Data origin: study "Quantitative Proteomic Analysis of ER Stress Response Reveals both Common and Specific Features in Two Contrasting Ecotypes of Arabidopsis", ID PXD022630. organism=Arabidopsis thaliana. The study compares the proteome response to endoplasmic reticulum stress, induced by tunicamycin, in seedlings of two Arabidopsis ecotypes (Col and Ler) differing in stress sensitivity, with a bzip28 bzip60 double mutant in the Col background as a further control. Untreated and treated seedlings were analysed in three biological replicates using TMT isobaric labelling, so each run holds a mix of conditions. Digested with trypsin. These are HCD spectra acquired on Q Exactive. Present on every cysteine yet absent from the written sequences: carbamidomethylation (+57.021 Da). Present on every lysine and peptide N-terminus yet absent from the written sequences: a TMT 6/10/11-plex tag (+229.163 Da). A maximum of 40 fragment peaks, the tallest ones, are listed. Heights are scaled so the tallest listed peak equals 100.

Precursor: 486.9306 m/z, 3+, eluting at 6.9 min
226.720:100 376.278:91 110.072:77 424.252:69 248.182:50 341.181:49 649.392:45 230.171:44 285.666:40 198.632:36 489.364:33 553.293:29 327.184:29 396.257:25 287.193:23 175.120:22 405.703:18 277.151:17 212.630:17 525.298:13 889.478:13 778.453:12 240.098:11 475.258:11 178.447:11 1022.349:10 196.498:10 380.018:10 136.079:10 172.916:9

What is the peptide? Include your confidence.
{"GHEQECIK": 0.90}

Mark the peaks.
y1 376.278 | y2 489.364 | y3 649.392 | b1 287.193 | b2 424.252 | b2^2+ 212.630 | b3 553.293 | b3^2+ 277.151 | b4^2+ 341.181 | b5^2+ 405.703 | y5-NH3 889.478 | a2 396.257 | a3 525.298 | imm. H 110.072 | whole tag 230.171

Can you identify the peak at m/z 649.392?
Ion: y3. m/z: 649.392. Corresponds to the last 3 residues (CIK), charge 1+.